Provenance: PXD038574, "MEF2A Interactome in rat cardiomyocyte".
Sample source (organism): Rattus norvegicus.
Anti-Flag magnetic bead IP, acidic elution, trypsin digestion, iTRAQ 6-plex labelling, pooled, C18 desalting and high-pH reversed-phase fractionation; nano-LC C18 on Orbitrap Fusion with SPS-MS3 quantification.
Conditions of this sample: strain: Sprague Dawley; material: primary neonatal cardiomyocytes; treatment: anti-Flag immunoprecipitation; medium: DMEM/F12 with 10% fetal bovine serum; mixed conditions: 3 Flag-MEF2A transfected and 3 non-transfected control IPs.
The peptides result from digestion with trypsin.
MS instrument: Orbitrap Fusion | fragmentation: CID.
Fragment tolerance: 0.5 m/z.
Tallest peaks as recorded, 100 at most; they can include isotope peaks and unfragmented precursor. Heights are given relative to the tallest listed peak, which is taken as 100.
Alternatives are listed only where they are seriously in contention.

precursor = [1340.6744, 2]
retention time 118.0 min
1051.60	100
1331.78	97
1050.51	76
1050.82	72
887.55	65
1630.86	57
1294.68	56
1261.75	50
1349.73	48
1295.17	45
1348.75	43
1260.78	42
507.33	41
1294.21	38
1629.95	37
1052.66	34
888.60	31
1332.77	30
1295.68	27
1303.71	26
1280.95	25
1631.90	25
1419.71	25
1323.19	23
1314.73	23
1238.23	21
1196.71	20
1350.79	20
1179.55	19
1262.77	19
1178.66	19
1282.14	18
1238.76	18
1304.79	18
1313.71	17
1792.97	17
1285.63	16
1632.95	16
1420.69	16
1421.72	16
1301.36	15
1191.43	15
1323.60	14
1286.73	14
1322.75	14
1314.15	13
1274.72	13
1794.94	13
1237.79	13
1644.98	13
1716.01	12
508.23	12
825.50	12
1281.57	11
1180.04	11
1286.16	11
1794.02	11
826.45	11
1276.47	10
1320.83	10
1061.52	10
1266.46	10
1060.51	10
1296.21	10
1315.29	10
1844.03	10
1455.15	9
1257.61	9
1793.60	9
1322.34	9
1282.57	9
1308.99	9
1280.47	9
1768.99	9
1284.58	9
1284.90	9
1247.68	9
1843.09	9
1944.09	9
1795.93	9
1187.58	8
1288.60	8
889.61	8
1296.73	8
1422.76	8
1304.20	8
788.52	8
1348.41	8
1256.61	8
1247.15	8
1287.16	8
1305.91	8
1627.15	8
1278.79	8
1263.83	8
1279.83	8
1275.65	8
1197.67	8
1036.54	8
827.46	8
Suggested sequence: (itraq8)-TTPPSVYPLAPGSAAQTNSM(ox)VTLG (prob. 85%)
Mods: an iTRAQ 8-plex tag on the N-terminus and oxidation on M20; Monoisotopic mass: 2679.3732 Da; Precursor mass error: -14.5 ppm; Explained intensity: 26%; Residues whose order the peaks leave open: T1-T2, P3-S5, P8-L9, P11-Q16, N18-G24
Peak labels:
b2 507.33
b2 isotope 508.23
b5 788.52
b6 887.55
b6 isotope 888.60
b7 1050.51
b9 1260.78
a10 1303.71
b10-H2O 1313.71
y14 1349.73
y14 isotope 1350.79
y15 1420.69
y15 isotope 1421.72
y17 1630.86
y17 isotope 1631.90
b16 1843.09
b16 isotope 1844.03
b17 1944.09